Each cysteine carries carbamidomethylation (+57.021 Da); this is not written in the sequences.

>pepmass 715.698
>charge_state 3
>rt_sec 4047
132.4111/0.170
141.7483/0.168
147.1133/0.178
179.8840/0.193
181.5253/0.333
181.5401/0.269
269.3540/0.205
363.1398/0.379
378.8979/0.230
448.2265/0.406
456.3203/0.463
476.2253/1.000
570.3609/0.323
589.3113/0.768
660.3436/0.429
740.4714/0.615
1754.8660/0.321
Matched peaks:
y1 147.1133
y4 456.3203
y5 570.3609
y7 740.4714
b3 363.1398
b4 476.2253
b5 589.3113
b6 660.3436
Likeliest peptide: (pyro)-QHNILASVGEDEEGINPLVK
Estimated probability: 0.90
Elemental formula: C93H149N25O33
Bond coverage: 8 of 19
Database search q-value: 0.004
Protein match: Vacuolar protein sorting-associated protein 11 homolog (Vps11, Q91W86)
Location: 95-114
Species: Mus musculus
Order not fixed by the main ion series: Q1-N3, S7-E13, G14-I15, P17-V19

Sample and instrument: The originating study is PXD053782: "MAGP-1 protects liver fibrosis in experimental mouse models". The sample is from Mus musculus. Sample details: material: liver extracellular matrix scaffold; genotype: wild type (Mfap2+/+ littermate); treatment: carbon tetrachloride (CCl4) injection; time: 8 weeks of CCl4; extract: decellularized insoluble matrix, in-solution digest. Protein cleavage by trypsin. The mass spectrometer used was LTQ Orbitrap Elite, with HCD as the fragmentation method.